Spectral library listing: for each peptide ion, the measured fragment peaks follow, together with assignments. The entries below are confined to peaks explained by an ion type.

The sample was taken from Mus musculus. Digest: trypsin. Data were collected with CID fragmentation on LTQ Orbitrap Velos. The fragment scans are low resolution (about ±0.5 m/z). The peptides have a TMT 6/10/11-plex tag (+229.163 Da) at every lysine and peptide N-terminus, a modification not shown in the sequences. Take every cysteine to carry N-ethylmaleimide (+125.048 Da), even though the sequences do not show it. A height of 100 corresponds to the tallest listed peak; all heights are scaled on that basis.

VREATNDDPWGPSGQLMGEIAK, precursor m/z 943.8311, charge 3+
m/z 376.4, intensità 9 <y1>
m/z 447.3, intensità 14 <y2>
m/z 508.5, intensità 31 <b7(2+)>
m/z 560.4, intensità 12 <y3>
m/z 565.8, intensità 100 <b8(2+)>
m/z 680.3, intensità 11 <y11(2+)>
m/z 709.0, intensità 15 <y12(2+)>
m/z 735.9, intensità 12 <b11(2+)>
m/z 746.5, intensità 28 <y5>
m/z 850.5, intensità 42 <y14(2+)>
m/z 856.6, intensità 9 <b14(2+)>
m/z 877.5, intensità 22 <y6>
m/z 878.3, intensità 9 <y6 13C>
m/z 911.3, intensità 15 <b15-H2O(2+)>
m/z 920.2, intensità 35 <b15(2+)>
m/z 977.2, intensità 35 <b16(2+)>
m/z 990.5, intensità 20 <y7>
m/z 1015.5, intensità 16 <b7>
m/z 1033.4, intensità 6 <b17-H2O(2+)>
m/z 1042.6, intensità 30 <b17(2+)>
m/z 1118.4, intensità 6 <y8>
m/z 1126.6, intensità 8 <b19-H2O(2+)>
m/z 1130.4, intensità 46 <b8>
m/z 1131.5, intensità 19 <b8 13C>
m/z 1135.6, intensità 28 <b19(2+)>
m/z 1192.1, intensità 11 <b20(2+)>
m/z 1359.8, intensità 9 <y11>
m/z 1413.6, intensità 10 <b10>
m/z 1416.7, intensità 8 <y12>
m/z 1470.7, intensità 6 <b11>
m/z 1699.8, intensità 34 <y14>
m/z 1700.8, intensità 17 <y14 13C>
m/z 1814.7, intensità 8 <y15>
Confidence: confident, 99%

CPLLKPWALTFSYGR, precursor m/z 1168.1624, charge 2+
m/z 458.2, intensità 15 <b1>
m/z 459.3, intensità 4 <b1 13C>
m/z 640.4, intensità 5 <a3>
m/z 668.3, intensità 10 <b3>
m/z 669.4, intensità 5 <b3 13C>
m/z 730.4, intensità 4 <y6>
m/z 778.1, intensità 7 <y11(2+)>
m/z 781.4, intensità 12 <b4>
m/z 782.5, intensità 5 <b4 13C>
m/z 914.3, intensità 5 <y8>
m/z 940.0, intensità 100 <y14(2+)>
m/z 1110.7, intensità 11 <a5>
m/z 1138.6, intensità 66 <b5>
m/z 1139.6, intensità 48 <b5 13C>
m/z 1180.5, intensità 4 <y10-NH3>
m/z 1197.6, intensità 64 <y10>
m/z 1554.8, intensità 15 <y11>
m/z 1667.8, intensità 4 <y12>
m/z 1877.9, intensità 12 <y14>
Confidence: confident, 99%

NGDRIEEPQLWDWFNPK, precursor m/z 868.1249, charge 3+
m/z 376.3, intensità 28 <y1>
m/z 457.9, intensità 15 <b6(2+)>
m/z 473.3, intensità 48 <y2>
m/z 474.4, intensità 12 <y2 13C>
m/z 516.4, intensità 14 <b3>
m/z 522.4, intensità 20 <b7(2+)>
m/z 587.4, intensità 17 <y3>
m/z 635.0, intensità 14 <b9(2+)>
m/z 691.6, intensità 39 <b10(2+)>
m/z 734.5, intensità 26 <y4>
m/z 784.7, intensità 29 <b11(2+)>
m/z 785.4, intensità 13 <b5>
m/z 841.8, intensità 98 <b12(2+)>
m/z 845.3, intensità 11 <y11(2+)>
m/z 920.4, intensità 44 <y5>
m/z 935.1, intensità 58 <b13(2+)>
m/z 1008.9, intensità 34 <b14(2+)>
m/z 1025.6, intensità 14 <b7-H2O>
m/z 1035.6, intensità 27 <y6>
m/z 1036.5, intensità 19 <y6 13C>
m/z 1043.5, intensità 14 <b7>
m/z 1044.5, intensità 34 <y14(2+)>
m/z 1065.8, intensità 100 <b15(2+)>
Confidence: confident, 99%

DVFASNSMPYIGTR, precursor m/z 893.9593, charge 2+
m/z 345.2, intensità 65 <b1>
m/z 444.3, intensità 49 <b2>
m/z 591.3, intensità 47 <b3>
m/z 662.4, intensità 36 <b4>
m/z 706.4, intensità 82 <y6>
m/z 837.5, intensità 20 <y7>
m/z 884.7, intensità 87 <parent-H2O(2+)>
m/z 924.4, intensità 23 <y8>
m/z 950.4, intensità 70 <b7>
m/z 1038.6, intensità 43 <y9>
m/z 1063.5, intensità 30 <b8-H2O>
m/z 1081.5, intensità 88 <b8>
m/z 1125.5, intensità 84 <y10>
m/z 1196.5, intensità 86 <y11>
m/z 1197.6, intensità 26 <y11 13C>
m/z 1343.5, intensità 100 <y12>
m/z 1442.7, intensità 43 <y13>
Confidence: confident, 99%

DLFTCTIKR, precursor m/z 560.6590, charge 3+
m/z 345.2, intensità 23 <b1>
m/z 373.8, intensità 8 <y4(2+)>
m/z 458.3, intensità 18 <b2>
m/z 515.4, intensità 27 <y2-NH3>
m/z 538.5, intensità 14 <y6(2+)>
m/z 554.7, intensità 39 <parent-H2O(3+)>
m/z 605.3, intensità 23 <b3>
m/z 611.9, intensità 20 <y7(2+)>
m/z 628.3, intensità 17 <y3-NH3>
m/z 668.5, intensità 94 <y8(2+)>
m/z 688.4, intensità 14 <b4-H2O>
m/z 706.4, intensità 21 <b4>
m/z 729.5, intensità 9 <y4-NH3>
m/z 753.4, intensità 100 <b8(2+)>
m/z 1035.4, intensità 8 <b6>
Confidence: confident, 99%